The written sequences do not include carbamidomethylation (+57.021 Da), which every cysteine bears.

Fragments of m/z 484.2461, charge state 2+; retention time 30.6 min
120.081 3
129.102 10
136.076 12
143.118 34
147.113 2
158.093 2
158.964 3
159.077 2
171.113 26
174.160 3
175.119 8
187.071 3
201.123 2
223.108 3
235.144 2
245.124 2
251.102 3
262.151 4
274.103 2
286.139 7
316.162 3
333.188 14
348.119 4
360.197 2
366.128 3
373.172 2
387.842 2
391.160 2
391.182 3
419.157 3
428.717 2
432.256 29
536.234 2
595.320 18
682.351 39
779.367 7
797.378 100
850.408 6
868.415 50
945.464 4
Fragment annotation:
ion	m/z
y(1) +R	175.119
y(2) +S	262.151
y(3) +A	333.188
y(4) +V	432.256
y(5) +Y	595.320
y(6) +S	682.351
y(7) +N[Deamidated]	797.378
y(8) +A	868.415
b(2) +VA	171.113
b(3) +N[Deamidated]	286.139
b(4) +S	373.172
b(5) +Y	536.234
y(1)-17	158.093
y(2)-17	245.124
y(3)-17	316.162
y(7)-18	779.367
y(8)-18	850.408
a(2)	143.118
internal-AS	159.077
internal-AN[Deamidated]	187.071
internal-SY-28	223.108
internal-SY	251.102
internal-AN[Deamidated]S	274.103
internal-N[Deamidated]SY-18	348.119
internal-N[Deamidated]SY	366.128
immonium Y	136.076
Suggested sequence: VAN[Deamidated]SYVASR
Conf.: 0.99
Competing matches: none found
PTMs: deamidation on N3
Theoretical neutral mass: 966.4771 Da
Backbone bonds with an ion: 8 of 8
Residues the ladder does not order: none

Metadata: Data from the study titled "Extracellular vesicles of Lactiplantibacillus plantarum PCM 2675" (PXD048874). Proteolysis: trypsin. The instrument in this experiment was Q Exactive HF.